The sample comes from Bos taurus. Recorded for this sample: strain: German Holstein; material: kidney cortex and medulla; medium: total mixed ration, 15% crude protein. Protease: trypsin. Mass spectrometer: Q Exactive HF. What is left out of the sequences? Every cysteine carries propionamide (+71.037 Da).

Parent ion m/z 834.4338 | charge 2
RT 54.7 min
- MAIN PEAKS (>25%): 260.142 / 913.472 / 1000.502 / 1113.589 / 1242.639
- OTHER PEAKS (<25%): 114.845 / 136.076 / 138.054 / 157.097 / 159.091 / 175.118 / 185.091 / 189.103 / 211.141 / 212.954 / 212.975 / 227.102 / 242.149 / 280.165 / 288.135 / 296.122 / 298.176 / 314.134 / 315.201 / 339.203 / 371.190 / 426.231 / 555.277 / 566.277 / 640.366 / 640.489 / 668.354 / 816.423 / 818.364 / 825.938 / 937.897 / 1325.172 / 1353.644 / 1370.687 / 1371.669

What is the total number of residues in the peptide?
15 residues.

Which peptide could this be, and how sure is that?
SPLQELSPAQEEALR
Estimated confidence: 0.99

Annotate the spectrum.
157.097: a2, 175.118: y1, 185.091: b2, 211.141: PL internal, 242.149: LQ internal, 280.165: b3-H2O, 298.176: b3, 339.203: PLQ internal, 371.190: LQE internal, 426.231: b4, 555.277: b5, 640.366: a6, 668.354: b6, 816.423: y7, 913.472: y8, 1000.502: y9, 1113.589: y10, 1242.639: y11, 1370.687: y12

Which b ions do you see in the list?
b2, b3, b4, b5 and b6.

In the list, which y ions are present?
y1, y7, y8, y9, y10, y11 and y12.

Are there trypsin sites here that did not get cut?
No site was missed.